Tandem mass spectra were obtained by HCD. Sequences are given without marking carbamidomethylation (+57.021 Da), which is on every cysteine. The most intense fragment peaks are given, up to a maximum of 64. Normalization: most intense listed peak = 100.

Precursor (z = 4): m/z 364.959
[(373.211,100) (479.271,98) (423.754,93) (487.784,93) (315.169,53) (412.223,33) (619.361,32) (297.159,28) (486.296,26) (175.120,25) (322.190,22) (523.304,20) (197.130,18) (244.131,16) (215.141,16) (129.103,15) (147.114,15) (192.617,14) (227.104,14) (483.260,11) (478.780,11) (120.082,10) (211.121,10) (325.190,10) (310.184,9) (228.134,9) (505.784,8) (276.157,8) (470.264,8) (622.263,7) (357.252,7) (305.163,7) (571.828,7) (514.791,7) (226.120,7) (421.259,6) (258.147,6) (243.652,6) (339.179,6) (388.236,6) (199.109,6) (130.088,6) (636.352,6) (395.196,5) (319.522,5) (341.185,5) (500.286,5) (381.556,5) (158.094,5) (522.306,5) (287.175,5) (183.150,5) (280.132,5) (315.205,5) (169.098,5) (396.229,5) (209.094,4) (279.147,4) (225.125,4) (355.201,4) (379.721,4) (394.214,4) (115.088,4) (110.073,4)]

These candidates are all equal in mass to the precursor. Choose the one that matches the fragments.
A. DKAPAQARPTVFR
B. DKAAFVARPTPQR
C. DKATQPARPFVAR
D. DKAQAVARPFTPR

Final answer: A, DKAPAQARPTVFR.

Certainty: 99%
Labelled peaks: [(120.082, "imm F"), (158.094, "y1-NH3"), (169.098, "int(AP)"), (175.120, "y1"), (199.109, "int(PT)"), (226.120, "b2-H2O"), (227.104, "b2-NH3"), (244.131, "b2"), (287.175, "a3"), (297.159, "b3-H2O"), (305.163, "y2-NH3"), (310.184, "y5++"), (315.169, "b3"), (322.190, "y2"), (379.721, "y6-NH3++"), (381.556, "y10+++"), (388.236, "y6++"), (394.214, "b4-H2O"), (395.196, "b4-NH3"), (412.223, "b4"), (421.259, "y3"), (423.754, "y7++"), (478.780, "y8-H2O++"), (479.271, "y8-NH3++"), (483.260, "b5"), (487.784, "y8++"), (514.791, "y9-NH3++"), (522.306, "y4"), (523.304, "y9++"), (571.828, "y10++"), (619.361, "y5")]